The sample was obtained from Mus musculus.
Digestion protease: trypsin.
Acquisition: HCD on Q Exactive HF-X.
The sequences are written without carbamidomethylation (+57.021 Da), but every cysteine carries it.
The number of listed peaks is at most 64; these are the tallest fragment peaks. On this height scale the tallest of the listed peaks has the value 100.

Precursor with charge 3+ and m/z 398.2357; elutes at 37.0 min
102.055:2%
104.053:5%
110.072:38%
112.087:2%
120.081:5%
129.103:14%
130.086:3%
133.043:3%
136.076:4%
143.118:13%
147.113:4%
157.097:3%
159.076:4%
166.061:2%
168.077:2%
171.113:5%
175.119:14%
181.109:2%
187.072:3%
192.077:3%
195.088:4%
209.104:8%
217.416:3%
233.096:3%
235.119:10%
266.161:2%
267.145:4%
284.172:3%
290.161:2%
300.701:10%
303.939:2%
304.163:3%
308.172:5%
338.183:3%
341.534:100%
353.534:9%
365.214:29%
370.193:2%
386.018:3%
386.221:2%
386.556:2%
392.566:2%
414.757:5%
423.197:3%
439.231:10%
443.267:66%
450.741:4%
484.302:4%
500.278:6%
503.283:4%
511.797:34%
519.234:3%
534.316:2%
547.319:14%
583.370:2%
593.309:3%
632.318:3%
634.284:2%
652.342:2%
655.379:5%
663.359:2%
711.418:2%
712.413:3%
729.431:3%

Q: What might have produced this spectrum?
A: VAHGVEVAVRR (secure)

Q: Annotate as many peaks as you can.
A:
102.06 Imm-E
110.07 Imm-H
112.09 Imm-R-NH3
129.10 internal GV-CO
143.12 a2
157.10 internal GV
171.11 b2
175.12 y1
181.11 internal AH-CO
195.09 internal HG
209.10 internal AH
290.16 b3-H2O
300.70 y5++
308.17 b3
341.53 y9+++
365.21 y10+++
414.76 y7++
423.20 internal HGVE
443.27 y8++
484.30 y4-NH3
503.28 y9-NH3++
511.80 y9++
547.32 y10++
583.37 y5-NH3
593.31 b6
712.41 y6-NH3